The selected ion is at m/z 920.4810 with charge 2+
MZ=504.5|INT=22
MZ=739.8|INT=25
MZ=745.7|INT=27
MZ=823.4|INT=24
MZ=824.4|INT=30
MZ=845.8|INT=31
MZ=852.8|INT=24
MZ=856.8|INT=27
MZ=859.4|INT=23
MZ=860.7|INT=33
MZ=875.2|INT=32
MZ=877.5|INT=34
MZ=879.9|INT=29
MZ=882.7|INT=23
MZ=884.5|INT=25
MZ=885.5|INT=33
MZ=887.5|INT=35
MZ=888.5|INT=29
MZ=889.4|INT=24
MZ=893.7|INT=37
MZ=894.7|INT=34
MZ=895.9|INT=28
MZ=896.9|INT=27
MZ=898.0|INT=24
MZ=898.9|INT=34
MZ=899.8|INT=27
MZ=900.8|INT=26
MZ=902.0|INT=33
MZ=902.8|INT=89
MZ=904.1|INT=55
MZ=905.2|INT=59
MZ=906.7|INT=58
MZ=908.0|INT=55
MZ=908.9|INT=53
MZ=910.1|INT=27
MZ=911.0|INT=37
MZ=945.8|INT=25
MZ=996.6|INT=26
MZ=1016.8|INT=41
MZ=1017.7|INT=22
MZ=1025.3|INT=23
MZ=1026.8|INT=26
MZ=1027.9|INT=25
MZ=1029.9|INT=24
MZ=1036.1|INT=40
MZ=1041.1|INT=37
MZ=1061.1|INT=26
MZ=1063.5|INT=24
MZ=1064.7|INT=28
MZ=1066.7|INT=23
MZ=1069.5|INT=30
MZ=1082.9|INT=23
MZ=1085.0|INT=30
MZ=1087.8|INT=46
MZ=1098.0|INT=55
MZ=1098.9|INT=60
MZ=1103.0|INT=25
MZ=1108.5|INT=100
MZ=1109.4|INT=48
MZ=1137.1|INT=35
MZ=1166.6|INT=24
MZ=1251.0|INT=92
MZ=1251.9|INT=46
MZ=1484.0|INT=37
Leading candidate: TSNSTVYAVGDVAAFPLK 0.90
Formula: C83H130N20O27 | Monoisotopic mass: 1838.9414 Da | Mass error: +3.3 ppm | Explained intensity: 17% | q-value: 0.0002 | Order taken from the database: T1-V6, V9-G10, V12-A14, P16-K18
Annotation:
  504.5 y4
  745.7 y7
  824.4 b8
  860.7 y8
  1016.8 y10
  1017.7 y10 13C
  1087.8 y11
  1251.0 y12
  1251.9 y12 13C
  1484.0 b15

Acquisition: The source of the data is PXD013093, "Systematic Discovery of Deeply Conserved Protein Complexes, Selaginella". The sample originates from Selaginella moellendorffii. Experimental condition: run type: fraction series; material: green tissue; extract: native protein extract, size exclusion chromatography; fraction: SEC fraction 20. The proteins were cleaved with trypsin. Instrument = Orbitrap Fusion Lumos. The fragment scans are low resolution (about ±0.5 m/z).